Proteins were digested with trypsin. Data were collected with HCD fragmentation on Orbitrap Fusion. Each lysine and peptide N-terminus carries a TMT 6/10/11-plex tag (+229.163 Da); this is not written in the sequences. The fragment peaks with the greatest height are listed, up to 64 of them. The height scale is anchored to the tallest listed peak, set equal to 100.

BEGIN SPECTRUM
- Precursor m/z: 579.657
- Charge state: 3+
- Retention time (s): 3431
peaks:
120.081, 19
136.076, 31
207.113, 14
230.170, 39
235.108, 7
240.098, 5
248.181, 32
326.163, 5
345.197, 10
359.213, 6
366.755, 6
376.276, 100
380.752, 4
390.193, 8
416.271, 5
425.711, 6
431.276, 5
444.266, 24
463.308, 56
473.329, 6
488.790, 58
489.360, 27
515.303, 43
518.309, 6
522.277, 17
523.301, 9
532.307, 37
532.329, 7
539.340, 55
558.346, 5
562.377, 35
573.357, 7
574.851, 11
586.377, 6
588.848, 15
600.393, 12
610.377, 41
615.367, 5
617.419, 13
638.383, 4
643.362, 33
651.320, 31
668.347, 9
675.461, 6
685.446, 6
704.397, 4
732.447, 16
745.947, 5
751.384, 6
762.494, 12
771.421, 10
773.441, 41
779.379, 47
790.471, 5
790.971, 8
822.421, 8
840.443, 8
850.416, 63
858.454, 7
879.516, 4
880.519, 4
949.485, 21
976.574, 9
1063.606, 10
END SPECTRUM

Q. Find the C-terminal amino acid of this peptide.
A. K = lysine.

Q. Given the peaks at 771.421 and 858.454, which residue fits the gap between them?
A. Gap: 87.033 | Match: serine (S) | Residue mass: 87.032

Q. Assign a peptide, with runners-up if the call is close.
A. DVAQQSFDQIK, probability 99%

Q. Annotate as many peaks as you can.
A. 376.276 y1, 515.303 b3, 230.170 tag ion, 643.362 b4, 489.360 y2, 444.266 b2, 120.081 F immonium, 732.447 y4, 617.419 y3, 600.393 y3-NH3, 771.421 b5, 345.197 b1, 840.443 b6-H2O, 858.454 b6, 615.367 a4, 416.271 a2, 880.519 y5 M+1, 879.516 y5

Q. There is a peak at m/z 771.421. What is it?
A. The annotation at m/z 771.421 is b5, which stands for the first 5 residues (DVAQQ), charge 1+.

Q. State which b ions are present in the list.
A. b1, b2, b3, b4, b5 and b6.